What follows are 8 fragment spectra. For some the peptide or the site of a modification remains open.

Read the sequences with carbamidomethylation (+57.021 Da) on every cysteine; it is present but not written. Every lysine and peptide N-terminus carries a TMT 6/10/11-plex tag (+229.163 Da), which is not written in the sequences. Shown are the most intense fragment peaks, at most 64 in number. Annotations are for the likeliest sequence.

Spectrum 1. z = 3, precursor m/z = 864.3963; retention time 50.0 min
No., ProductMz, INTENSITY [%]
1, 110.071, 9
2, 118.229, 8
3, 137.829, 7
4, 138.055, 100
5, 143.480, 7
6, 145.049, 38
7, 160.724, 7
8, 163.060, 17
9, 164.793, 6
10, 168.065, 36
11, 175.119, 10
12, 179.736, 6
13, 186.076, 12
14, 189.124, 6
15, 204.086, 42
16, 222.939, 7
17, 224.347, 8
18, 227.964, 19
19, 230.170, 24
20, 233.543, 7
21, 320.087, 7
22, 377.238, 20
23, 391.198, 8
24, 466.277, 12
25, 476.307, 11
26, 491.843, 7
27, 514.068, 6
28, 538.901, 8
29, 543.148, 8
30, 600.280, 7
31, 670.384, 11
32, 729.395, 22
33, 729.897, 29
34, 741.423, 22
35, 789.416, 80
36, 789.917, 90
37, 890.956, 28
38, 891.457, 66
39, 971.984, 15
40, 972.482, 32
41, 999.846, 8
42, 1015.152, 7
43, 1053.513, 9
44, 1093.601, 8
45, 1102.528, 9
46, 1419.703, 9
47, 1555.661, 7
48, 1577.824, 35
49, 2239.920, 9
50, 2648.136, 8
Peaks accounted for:
138.055	oxonium HexNAc fragment
789.917	Y1^2+i
789.416	Y1^2
204.086	oxonium HexNAc
168.065	oxonium HexNAc-2H2O
1577.824	Y1
972.482	Y3^2+i
890.956	Y2^2
230.170	intact tag
741.423	b5
377.238	b1
971.984	Y3^2
186.076	oxonium HexNAc-H2O
476.307	b2
670.384	b4
175.119	y1
110.071	Imm-H
Peptide candidates: {"FVGHAPN(HexNAc2Hex5)FTR": "90%"}

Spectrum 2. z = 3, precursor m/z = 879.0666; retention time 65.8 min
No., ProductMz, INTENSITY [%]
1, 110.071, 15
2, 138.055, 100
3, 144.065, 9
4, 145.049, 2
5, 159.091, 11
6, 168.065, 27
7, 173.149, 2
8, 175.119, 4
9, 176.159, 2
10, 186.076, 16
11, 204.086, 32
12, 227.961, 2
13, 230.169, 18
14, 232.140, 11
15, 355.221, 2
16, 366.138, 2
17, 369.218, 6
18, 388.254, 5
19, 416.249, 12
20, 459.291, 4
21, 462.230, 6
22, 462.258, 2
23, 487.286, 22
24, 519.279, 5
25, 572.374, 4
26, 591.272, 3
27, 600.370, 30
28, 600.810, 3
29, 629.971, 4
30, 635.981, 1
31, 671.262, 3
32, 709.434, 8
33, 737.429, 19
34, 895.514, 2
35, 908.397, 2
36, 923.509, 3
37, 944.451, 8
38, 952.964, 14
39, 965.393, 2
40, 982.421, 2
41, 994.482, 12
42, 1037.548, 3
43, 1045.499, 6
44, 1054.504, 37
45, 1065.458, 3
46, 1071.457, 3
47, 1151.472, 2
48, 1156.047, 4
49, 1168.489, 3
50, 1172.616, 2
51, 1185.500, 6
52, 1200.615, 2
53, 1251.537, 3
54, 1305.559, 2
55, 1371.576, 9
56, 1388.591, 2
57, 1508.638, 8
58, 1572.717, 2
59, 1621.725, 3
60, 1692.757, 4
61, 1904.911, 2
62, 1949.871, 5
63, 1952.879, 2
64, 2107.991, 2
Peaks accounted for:
138.055	oxonium HexNAc fragment
1054.504	Y1^2
204.086	oxonium HexNAc
600.370	b3
168.065	oxonium HexNAc-2H2O
487.286	b2
737.429	b4
230.169	intact tag
186.076	oxonium HexNAc-H2O
110.071	Imm-H
952.964	Y0^2
416.249	b1
159.091	Imm-W
232.140	y2
144.065	oxonium HexNAc fragment
709.434	a4
369.218	b4^2
462.230	y4
388.254	a1
519.279	b6^2
1156.047	Y2^2
572.374	a3
175.119	y1
459.291	a2
591.272	y5
1037.548	b6
600.810	b7^2
923.509	b5
1904.911	Y0
1305.559	y10
965.393	y8-NH3
1151.472	y9-NH3
462.258	b5^2
366.138	oxonium HexHexNAc
895.514	a5
1200.615	b7
982.421	y8
2107.991	Y1
1172.616	a7
Peptide candidates: {"WALHWNYN(HexNAc2Hex2)ETEGR": "90%"}

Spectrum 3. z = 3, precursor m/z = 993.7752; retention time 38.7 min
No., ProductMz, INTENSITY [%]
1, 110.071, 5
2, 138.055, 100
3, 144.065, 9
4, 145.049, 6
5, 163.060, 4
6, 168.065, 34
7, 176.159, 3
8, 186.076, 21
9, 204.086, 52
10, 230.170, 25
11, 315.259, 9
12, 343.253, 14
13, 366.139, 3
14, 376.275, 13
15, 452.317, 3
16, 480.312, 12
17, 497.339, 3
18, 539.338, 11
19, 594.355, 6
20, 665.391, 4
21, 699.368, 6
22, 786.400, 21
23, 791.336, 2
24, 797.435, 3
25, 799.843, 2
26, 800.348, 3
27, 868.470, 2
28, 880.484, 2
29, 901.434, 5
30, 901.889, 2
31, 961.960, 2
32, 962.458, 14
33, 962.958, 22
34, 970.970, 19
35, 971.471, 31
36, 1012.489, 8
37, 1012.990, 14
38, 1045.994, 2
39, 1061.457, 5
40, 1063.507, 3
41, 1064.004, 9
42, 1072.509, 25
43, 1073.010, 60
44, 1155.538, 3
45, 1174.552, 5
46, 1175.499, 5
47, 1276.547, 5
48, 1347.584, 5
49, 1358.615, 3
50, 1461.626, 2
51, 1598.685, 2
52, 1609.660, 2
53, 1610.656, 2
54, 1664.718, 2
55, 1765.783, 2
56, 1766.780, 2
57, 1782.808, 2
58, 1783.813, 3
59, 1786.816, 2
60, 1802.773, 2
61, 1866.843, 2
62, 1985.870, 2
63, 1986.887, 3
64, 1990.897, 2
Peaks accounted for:
138.055	oxonium HexNAc fragment
1073.010	Y1^2+i
204.086	oxonium HexNAc
168.065	oxonium HexNAc-2H2O
971.471	Y0^2+i
1072.509	Y1^2
230.170	intact tag
186.076	oxonium HexNAc-H2O
786.400	y4
970.970	Y0^2
343.253	b1
376.275	y1
480.312	b2
539.338	y2
315.259	a1
144.065	oxonium HexNAc fragment
594.355	b3
699.368	y3
901.434	y5
1276.547	y8
1061.457	y6
1347.584	y9
1175.499	y7
110.071	Imm-H
665.391	b4
452.317	a2
366.139	oxonium HexHexNAc
800.348	y11^2+i
1155.538	b8
799.843	y11^2
791.336	y11-NH3^2
1461.626	y10
1598.685	y11
880.484	b6
Peptide candidates: {"IHNATNCDSCYK plus an N-glycan near 1038 Da; its composition is open": "90%"}

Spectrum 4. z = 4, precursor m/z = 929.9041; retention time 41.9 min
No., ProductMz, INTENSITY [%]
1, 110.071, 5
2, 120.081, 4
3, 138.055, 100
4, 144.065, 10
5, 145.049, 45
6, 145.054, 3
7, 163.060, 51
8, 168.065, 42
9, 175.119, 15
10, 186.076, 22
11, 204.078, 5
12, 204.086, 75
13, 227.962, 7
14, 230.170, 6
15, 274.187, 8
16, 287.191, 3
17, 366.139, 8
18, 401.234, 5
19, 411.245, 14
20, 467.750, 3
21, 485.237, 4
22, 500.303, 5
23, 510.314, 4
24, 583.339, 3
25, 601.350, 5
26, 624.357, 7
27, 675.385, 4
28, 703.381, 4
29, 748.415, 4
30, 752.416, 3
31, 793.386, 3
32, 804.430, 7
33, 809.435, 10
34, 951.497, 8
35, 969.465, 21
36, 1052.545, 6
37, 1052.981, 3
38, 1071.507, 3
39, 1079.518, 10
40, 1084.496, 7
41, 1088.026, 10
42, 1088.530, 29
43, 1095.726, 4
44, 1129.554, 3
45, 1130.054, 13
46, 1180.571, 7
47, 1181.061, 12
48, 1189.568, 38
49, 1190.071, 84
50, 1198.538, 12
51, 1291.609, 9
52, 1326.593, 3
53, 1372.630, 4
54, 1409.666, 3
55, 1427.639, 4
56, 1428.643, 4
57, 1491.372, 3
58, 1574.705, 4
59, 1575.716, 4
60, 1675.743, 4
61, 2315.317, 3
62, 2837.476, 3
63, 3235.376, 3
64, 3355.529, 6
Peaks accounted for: nothing assigned
Peptide candidates: no reliable match

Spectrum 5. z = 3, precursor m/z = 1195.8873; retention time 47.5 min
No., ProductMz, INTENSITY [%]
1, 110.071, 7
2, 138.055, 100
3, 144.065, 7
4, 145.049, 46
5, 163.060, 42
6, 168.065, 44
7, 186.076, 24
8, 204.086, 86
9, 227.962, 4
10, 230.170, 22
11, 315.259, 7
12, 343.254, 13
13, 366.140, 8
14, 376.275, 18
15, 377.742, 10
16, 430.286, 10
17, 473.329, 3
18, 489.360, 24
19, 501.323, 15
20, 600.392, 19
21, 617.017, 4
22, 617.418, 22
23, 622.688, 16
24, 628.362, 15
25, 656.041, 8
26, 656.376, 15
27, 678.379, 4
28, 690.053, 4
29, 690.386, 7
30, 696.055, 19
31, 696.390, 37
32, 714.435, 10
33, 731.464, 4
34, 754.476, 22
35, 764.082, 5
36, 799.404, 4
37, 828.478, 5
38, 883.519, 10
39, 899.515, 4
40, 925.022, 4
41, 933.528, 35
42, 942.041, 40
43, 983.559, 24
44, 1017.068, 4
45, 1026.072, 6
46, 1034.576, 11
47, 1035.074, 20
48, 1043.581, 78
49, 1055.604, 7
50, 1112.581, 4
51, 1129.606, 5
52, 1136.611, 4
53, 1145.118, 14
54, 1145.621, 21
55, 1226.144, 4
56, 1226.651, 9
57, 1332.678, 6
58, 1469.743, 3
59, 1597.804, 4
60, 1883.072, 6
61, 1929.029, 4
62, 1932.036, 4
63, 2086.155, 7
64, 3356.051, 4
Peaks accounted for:
138.055	oxonium HexNAc fragment
204.086	oxonium HexNAc
1043.581	Y1^2
168.065	oxonium HexNAc-2H2O
942.041	Y0^2
696.390	Y1^3+i
186.076	oxonium HexNAc-H2O
489.360	y2
230.170	intact tag
754.476	y4
617.418	y3
1145.621	Y2^2+i
696.055	Y1^3
600.392	b4
376.275	y1
501.323	b3
628.362	Y0^3
1145.118	Y2^2
343.254	b1
714.435	b5
377.742	y4^2
883.519	y5
430.286	b2
1226.651	Y3^2+i
366.140	oxonium HexHexNAc
315.259	a1
2086.155	Y1
144.065	oxonium HexNAc fragment
110.071	Imm-H
1055.604	y7
1883.072	Y0
828.478	b6
1129.606	b9
899.515	b7
1226.144	Y3^2
1112.581	b9-NH3
473.329	a3
Peptide candidates: {"ISAVNN(HexNAc2Hex8)ATEHQLK": "90%"}

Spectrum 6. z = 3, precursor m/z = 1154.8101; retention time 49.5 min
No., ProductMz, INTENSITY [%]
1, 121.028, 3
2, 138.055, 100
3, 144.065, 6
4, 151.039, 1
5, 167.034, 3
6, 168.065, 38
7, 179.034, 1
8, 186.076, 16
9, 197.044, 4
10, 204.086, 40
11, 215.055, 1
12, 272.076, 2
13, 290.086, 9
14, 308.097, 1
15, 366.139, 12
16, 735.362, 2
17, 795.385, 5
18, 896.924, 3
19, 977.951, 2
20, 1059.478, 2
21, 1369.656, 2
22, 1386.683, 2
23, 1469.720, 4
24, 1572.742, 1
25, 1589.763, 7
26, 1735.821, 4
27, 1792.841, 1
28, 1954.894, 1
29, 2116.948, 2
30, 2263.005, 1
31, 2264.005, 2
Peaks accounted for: nothing assigned
Peptide candidates: unassigned

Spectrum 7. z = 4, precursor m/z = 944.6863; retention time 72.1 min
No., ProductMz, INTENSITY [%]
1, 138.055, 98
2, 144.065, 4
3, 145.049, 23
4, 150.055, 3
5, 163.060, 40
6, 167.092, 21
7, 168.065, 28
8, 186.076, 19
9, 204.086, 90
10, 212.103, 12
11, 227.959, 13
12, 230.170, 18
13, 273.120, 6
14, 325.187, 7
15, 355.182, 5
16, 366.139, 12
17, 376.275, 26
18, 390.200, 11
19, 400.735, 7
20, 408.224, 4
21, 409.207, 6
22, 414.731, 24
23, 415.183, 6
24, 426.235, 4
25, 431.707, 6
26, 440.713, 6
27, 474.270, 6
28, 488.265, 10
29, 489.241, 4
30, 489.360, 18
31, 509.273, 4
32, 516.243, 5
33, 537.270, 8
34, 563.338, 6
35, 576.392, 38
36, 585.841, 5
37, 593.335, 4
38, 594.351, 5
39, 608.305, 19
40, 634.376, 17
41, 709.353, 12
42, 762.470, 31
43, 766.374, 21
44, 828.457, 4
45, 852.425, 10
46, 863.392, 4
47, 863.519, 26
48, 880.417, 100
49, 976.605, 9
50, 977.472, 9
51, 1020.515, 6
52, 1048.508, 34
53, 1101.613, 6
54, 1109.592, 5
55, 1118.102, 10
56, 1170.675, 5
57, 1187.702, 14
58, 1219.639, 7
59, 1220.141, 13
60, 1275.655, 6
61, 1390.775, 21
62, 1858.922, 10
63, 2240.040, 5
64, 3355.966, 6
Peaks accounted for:
880.417	b6
138.055	oxonium HexNAc fragment
204.086	oxonium HexNAc
576.392	y3
1048.508	b8
762.470	y4
168.065	oxonium HexNAc-2H2O
863.519	y5
376.275	y1
766.374	b5
186.076	oxonium HexNAc-H2O
608.305	b3
489.360	y2
230.170	intact tag
1187.702	y8
1220.141	Y1^2+i
212.103	NP internal
709.353	b4
366.139	oxonium HexHexNAc
390.200	b1
852.425	a6
1118.102	Y0^2
976.605	y6
977.472	b7
537.270	b2
1219.639	Y1^2
325.187	PNI internal
1020.515	a8
273.120	TGN internal
594.351	y8^2
1170.675	y8-NH3
585.841	y8-NH3^2
509.273	a2
144.065	oxonium HexNAc fragment
863.392	b6-NH3
426.235	PNIT internal
Peptide candidates: {"CFATGNPAPN(HexNAc2Hex7)ITWSLK": "90%"}

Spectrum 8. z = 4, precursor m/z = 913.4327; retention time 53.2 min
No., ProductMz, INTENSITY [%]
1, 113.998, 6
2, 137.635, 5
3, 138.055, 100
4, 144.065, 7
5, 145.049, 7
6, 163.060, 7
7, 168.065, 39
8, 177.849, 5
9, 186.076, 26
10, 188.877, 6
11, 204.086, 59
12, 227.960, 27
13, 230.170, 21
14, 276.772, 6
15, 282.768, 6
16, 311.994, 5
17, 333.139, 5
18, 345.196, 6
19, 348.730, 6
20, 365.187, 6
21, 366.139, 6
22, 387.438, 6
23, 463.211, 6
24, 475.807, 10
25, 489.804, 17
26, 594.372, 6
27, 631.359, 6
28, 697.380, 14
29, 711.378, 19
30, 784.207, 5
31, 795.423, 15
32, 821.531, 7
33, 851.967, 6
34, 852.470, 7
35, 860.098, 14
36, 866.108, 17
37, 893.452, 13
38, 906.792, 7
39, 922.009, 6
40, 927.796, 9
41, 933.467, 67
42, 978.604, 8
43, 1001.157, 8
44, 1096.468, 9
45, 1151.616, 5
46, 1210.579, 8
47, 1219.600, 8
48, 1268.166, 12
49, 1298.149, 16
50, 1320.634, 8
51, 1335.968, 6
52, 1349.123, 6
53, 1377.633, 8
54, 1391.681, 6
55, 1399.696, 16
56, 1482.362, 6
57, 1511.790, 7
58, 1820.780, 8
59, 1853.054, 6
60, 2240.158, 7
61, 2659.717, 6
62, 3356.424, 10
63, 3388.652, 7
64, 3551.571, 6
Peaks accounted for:
138.055	oxonium HexNAc fragment
933.467	Y1^3
204.086	oxonium HexNAc
168.065	oxonium HexNAc-2H2O
186.076	oxonium HexNAc-H2O
230.170	intact tag
711.378	b8^2
489.804	b4^2
1298.149	Y0^2
1399.696	Y1^2
795.423	b10^2
1001.157	Y2^3
978.604	b4
852.470	b11^2+i
144.065	oxonium HexNAc fragment
631.359	b7^2
366.139	oxonium HexHexNAc
463.211	y4
345.196	b1
851.967	b11^2
Peptide candidates: {"DIYKPGECPALSANASGCAR with an N-glycan of about 1054 Da, composition not settled, taking the precursor as the M+1 isotope peak": "90%"}

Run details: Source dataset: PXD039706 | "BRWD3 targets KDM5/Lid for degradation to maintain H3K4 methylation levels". This one is from Drosophila melanogaster. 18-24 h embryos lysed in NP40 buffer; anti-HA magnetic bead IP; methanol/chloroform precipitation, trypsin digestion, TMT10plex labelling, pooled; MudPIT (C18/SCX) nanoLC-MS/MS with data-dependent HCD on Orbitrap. Sample conditions: material: embryos; time: 18-24 h after egg laying; extract: anti-HA immunoprecipitation; mixed conditions: BRWD3-HA IP and Oregon-R control IP, 3 replicates each. Peptides were generated by digestion with trypsin. The mass spectrometer used was Orbitrap Fusion, with HCD as the fragmentation method.